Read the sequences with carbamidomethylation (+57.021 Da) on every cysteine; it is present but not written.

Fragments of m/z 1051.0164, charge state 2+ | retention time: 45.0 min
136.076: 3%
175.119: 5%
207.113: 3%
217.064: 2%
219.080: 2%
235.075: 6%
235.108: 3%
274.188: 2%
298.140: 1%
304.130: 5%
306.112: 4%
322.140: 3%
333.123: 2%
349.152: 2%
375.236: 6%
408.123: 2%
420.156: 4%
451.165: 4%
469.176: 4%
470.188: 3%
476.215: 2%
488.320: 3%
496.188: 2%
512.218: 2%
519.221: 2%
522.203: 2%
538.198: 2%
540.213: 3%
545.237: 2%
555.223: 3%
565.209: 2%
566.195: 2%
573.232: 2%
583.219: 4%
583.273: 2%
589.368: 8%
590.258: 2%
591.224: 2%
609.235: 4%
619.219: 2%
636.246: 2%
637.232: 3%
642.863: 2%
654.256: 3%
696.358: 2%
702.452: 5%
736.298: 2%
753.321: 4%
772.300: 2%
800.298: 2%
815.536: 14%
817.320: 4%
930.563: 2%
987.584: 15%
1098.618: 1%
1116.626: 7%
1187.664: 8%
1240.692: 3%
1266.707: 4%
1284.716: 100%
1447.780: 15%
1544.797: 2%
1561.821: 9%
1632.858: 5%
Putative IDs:
1) AYSM[Oxidation]ANYPAEGDIITLTVR, 0.99
Calculated monoisotopic mass: 2100.0198 Da
Mass error: -0.7 ppm
Share of listed intensity explained: 89%
Bonds covered: 17 of 18
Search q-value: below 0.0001
Protein: Na(+)-translocating NADH-quinone reductase subunit F (nqrF, A0A2A6EE71)
Residues: 215-233
Observed mass: 2100.018 Da
Order taken from the database: A1-Y2
Annotation:
mz,ion
1284.72,y12
1447.78,y13
987.58,y9
815.54,y7
1561.82,y14
589.37,y5
1187.66,y11
1116.63,y10
235.08,int. SM[Oxidation]
375.24,y3
1632.86,y15
702.45,y6
175.12,y1
304.13,b3-H2O
451.17,b4-H2O
420.16,int. SM[Oxidation]AN
306.11,int. SM[Oxidation]A
817.32,b7
753.32,b7-CH4SO
469.18,b4
1266.71,y12-H2O
637.23,b6-NH3
540.21,b5
136.08,immonium Y
322.14,b3
470.19,int. PAEGD
207.11,a2
654.26,b6
488.32,y4
235.11,b2
590.26,b6-CH4SO
219.08,int. M[Oxidation]A
349.15,int. ANY
583.27,int. PAEGDI
333.12,int. M[Oxidation]AN
274.19,y2
800.30,b7-NH3
636.25,b6-H2O
512.22,a5
930.56,y8
217.06,int. SM[Oxidation]-H2O
522.20,b5-H2O
642.86,y12²⁺
476.22,b5-CH4SO
496.19,int. M[Oxidation]ANY
1544.80,y14-NH3
298.14,int. PAE
1098.62,y10-H2O

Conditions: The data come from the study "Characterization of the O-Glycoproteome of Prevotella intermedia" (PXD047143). Sample from Prevotella intermedia ATCC 25611 = DSM 20706. Sample details: strain: ATCC 25611. The protease used was trypsin. The mass spectrometer used for acquisition was Orbitrap Fusion Lumos.